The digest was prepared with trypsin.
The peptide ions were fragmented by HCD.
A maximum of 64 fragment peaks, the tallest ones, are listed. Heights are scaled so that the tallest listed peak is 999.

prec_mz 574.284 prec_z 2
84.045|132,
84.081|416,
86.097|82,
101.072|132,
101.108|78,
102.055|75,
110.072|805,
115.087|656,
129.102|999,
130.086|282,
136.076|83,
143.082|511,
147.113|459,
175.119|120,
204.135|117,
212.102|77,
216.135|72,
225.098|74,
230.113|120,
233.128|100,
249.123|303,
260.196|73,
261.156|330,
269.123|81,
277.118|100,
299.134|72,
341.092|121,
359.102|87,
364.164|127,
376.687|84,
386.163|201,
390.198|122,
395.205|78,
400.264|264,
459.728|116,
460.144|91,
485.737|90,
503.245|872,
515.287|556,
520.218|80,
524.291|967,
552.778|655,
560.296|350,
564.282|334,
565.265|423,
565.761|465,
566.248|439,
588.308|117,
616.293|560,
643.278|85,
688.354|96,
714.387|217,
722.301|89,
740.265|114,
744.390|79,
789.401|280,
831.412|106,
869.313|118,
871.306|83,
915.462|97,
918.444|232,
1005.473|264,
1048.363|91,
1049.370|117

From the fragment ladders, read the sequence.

Precursor: m/z 574.284; charge: 2+; neutral mass: 1146.553 Da.

y ions read from the C-terminal end; the starting point is water plus a proton (19.018):
y1 147.113: +128.095 = K
y2 261.156: +114.043 = N
y3 390.198: +129.042 = E
y5 616.293: +226.095 = a mass that would fit E + P
y6 744.390: +128.097 = K
y7 831.412: +87.022 = S
y8 918.444: +87.032 = S
y9 1005.473: +87.029 = S
Last y ion to MH+: 142.09 = tentatively A + A

b series, read from the N-terminus, beginning at a proton (1.007):
b(n) 143.082: +142.075 = tentatively A + A
b(n) 230.113: +87.031 = S

From these steps alone: <142.075>SSSK<226.095>ENK.

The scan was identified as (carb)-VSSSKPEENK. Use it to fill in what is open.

142.075: (carb)-V, 142.074 by calculation
226.095: PE, 226.095 by calculation
Peptide mass: 1146.552 Da (calculated).

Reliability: 99%
Fragment assignments: 147.113 [y1] | 261.156 [y2] | 390.198 [y3] | 616.293 [y5] | 744.390 [y6] | 831.412 [y7] | 918.444 [y8] | 459.728 [y8 2+] | 1005.473 [y9] | 503.245 [y9 2+] | 143.082 [b1] | 230.113 [b2] | 129.102 [y1-H2O] | 130.086 [y1-NH3] | 212.102 [b2-H2O] | 299.134 [b3-H2O] | 386.163 [b4-H2O] | 115.087 [a1] | 565.761 [parent-NH3 2+] | 84.045 [Imm-E-H2O] | 84.081 [Imm-K-NH3] | 101.108 [Imm-K] | 102.055 [Imm-E]